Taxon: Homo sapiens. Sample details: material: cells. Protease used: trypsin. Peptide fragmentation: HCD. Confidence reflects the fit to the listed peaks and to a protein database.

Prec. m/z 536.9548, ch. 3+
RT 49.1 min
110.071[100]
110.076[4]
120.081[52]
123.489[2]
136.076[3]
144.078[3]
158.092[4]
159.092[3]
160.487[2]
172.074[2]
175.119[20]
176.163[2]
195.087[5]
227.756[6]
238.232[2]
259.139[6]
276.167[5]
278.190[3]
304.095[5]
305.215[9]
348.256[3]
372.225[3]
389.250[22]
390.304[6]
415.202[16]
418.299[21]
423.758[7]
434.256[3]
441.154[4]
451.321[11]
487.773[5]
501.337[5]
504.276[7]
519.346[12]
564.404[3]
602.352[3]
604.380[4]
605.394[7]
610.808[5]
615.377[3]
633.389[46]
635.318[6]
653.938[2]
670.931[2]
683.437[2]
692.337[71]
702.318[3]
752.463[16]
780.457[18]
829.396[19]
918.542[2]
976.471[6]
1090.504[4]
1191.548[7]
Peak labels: {"y1": 175.12, "y2": 276.17, "y3": 389.25, "y4": 504.28, "y5": 635.32, "y6": 692.34, "y7": 829.40, "y7²⁺": 415.20, "y8": 976.47, "y9": 1090.50, "y10": 1191.55, "b1": 418.30, "b2": 519.35, "b3": 633.39, "b4": 780.46, "b6²⁺": 487.77, "b8²⁺": 610.81, "y1-NH3": 158.09, "y2-NH3": 259.14, "y3-NH3": 372.23, "b2-H2O": 501.34, "b3-H2O": 615.38, "a1": 390.30, "a3": 605.39, "a4": 752.46, "internal HG": 195.09, "internal GMD": 304.10, "internal HGMD": 441.15, "imm(H)": 110.07, "imm(F)": 120.08, "whole tag": 305.22}
Sequence: (+304.21)-LTNFHGMDLTR (prob. 0.99)
PTMs: a TMTpro tag on the N-terminus; Monoisotopic mass: 1607.8415 Da; Share of listed intensity explained: 87%; Bond coverage: 10 of 10; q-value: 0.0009; Protein match: Small ribosomal subunit protein eS1 (RPS3A, P61247); Protein positions: 97-107; Neutral mass: 1607.843 Da; Termini: one end was not made by the enzyme; Stretches of unproven order: none